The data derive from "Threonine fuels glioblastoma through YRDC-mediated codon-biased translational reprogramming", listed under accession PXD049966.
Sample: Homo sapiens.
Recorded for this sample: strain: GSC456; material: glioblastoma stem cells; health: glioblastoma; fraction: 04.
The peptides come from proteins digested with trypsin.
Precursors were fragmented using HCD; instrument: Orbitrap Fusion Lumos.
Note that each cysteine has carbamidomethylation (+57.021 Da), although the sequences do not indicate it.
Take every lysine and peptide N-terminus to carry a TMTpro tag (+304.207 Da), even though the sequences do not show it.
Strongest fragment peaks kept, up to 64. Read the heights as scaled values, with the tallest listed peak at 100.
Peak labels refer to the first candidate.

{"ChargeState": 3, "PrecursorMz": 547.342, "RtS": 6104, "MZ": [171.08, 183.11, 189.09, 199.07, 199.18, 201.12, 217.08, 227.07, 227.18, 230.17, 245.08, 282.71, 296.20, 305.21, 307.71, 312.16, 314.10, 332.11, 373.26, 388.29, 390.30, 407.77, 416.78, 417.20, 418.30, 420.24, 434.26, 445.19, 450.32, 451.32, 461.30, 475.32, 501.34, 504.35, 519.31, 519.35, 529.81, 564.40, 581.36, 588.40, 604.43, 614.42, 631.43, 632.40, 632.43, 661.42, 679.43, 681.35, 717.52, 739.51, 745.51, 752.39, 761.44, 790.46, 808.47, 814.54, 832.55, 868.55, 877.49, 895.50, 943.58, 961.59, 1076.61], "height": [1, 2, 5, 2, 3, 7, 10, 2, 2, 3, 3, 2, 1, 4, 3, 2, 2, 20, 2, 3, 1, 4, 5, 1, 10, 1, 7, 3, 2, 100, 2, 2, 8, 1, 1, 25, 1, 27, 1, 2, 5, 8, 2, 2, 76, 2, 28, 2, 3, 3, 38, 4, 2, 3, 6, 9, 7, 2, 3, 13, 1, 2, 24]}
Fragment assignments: y1 = 451.32; y2 = 564.40; y2(2+) = 282.71; y3 = 679.43; y4 = 808.47; y5 = 895.50; b1 = 418.30; b2 = 519.35; b3 = 632.43; b4 = 745.51; b5 = 832.55; b6 = 961.59; b7 = 1076.61; y3-H2O = 661.42; y4-H2O = 790.46; y5-H2O = 877.49; b2-H2O = 501.34; b3-H2O = 614.42; b5-H2O = 814.54; b6-H2O = 943.58; a1 = 390.30; a3 = 604.43; a4 = 717.52; internal IS-H2O = 183.11; internal SE-CO = 189.09; internal SE-H2O = 199.07; internal LI-CO = 199.18; internal IS = 201.12; internal SE = 217.08; internal ED-H2O = 227.07; internal LI = 227.18; internal ED = 245.08; internal SED-H2O = 314.10; internal SED = 332.11; internal ISED = 445.19; cleaved tag = 305.21
Candidate peptides:
* LTLISEDIK [99%]
Modified residues: only the fixed ones | Molecular formula: C62[13C]14H132N12[15N]4O22 | Intensity explained: 88% | Bond coverage: 8 of 8 | From protein: Tyrosine-protein phosphatase non-receptor type 1 (PTPN1, P18031) | Residues: 142-150 | Organism: Homo sapiens | Precursor neutral mass: 1639.004 Da | Order not shown by the fragments: none